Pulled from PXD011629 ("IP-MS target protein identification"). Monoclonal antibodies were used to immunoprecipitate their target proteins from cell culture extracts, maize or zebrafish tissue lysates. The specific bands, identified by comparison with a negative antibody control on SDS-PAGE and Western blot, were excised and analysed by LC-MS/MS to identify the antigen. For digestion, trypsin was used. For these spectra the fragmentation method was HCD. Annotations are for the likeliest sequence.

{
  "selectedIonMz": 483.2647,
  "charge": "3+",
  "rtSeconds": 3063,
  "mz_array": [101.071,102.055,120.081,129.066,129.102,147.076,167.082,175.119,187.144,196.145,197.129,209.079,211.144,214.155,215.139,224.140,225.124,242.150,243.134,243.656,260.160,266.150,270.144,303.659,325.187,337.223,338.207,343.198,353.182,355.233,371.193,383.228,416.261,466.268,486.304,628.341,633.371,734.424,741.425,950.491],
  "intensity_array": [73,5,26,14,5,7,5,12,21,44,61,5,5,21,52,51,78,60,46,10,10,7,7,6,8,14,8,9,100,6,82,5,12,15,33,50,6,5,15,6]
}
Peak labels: 175.119: y1, 486.304: y4, 243.656: y4^2, 633.371: y5, 734.424: y6, 950.491: y8, 215.139: b2, 197.129: b2-H2O, 187.144: a2, 371.193: internal PSVS, 102.055: imm E, 120.081: imm F
Candidate: TLPSVSETFPTLR
ID confidence: near certain
Modified residues: none
Chemical formula: C65H106N16O21
Monoisotopic mass: 1446.7718 Da
Share of listed intensity explained: 32%
Bonds covered: 6 of 12
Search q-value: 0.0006
Protein: Tetratricopeptide repeat protein 13 (TTC13, Q8NBP0)
Residues: 830-842